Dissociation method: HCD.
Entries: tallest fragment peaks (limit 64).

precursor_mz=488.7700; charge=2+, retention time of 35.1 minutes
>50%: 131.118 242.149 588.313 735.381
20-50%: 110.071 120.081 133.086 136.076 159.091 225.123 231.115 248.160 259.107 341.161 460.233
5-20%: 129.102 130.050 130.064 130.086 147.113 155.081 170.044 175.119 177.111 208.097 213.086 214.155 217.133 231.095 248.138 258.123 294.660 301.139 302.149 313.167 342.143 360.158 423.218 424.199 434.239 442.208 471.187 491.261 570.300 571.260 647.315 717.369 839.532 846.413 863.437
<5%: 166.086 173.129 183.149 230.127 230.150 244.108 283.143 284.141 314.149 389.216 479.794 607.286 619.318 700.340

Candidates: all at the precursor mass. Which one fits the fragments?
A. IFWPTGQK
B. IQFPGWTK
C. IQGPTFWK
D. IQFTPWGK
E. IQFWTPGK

Best fit: B
Tally of matched b and y ions: 2 for A, 10 for B, 4 for C, 7 for D and 7 for E.

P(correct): 0.90
Peak identities: Imm-F at 120.08; y1-H2O at 129.10; y1-NH3 at 130.09; y1 at 147.11; internal PG at 155.08; Imm-W at 159.09; a2 at 214.16; b2-NH3 at 225.12; y2-H2O at 230.15; b2 at 242.15; internal GW at 244.11; y2 at 248.16; y5++ at 294.66; internal FPG at 302.15; internal PGW at 341.16; b3 at 389.22; y7-H2O++ at 423.22; y3 at 434.24; internal PGWT at 442.21; y4 at 491.26; y5-H2O at 570.30; y5 at 588.31; y6-H2O at 717.37; y6 at 735.38; y7-NH3 at 846.41; y7 at 863.44